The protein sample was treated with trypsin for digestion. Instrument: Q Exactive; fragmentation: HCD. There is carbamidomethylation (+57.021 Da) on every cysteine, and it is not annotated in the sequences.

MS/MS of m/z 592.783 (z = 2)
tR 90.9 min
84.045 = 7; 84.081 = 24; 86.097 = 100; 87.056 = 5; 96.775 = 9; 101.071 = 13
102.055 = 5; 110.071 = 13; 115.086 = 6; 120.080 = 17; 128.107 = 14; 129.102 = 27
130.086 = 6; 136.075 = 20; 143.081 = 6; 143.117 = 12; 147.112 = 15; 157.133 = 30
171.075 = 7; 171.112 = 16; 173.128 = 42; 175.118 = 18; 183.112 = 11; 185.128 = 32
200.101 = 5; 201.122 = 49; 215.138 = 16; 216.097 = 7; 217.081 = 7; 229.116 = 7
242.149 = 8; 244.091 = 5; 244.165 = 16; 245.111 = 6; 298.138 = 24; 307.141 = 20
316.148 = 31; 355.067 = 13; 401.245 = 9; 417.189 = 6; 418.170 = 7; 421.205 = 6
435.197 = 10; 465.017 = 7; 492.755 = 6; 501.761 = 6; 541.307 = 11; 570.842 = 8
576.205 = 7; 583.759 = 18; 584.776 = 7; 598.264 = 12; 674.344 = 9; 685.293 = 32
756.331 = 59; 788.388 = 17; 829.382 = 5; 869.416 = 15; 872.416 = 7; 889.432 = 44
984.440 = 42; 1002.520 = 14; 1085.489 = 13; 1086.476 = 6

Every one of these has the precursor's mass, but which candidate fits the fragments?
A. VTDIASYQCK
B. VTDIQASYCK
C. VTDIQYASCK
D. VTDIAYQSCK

Candidate A, VTDIASYQCK. A count of matched b and y ions gives 11 for A, 8 for B, 8 for C and 9 for D.

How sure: 99%
Peak labels:
- y1, 147.112
- y2, 307.141
- y3, 435.197
- y4, 598.264
- y5, 685.293
- y6, 756.331
- y7, 869.416
- y8, 984.440
- y9, 1085.489
- b2, 201.122
- b3, 316.148
- y1-H2O, 129.102
- y1-NH3, 130.086
- y3-H2O, 417.189
- y3-NH3, 418.170
- b2-H2O, 183.112
- b3-H2O, 298.138
- a2, 173.128
- int IA-CO, 157.133
- int IA, 185.128
- int TD, 217.081
- int DI, 229.116
- imm. Q-NH3, 84.045
- imm. K-NH3, 84.081
- imm. L/I, 86.097
- imm. Q, 101.071
- imm. Y, 136.075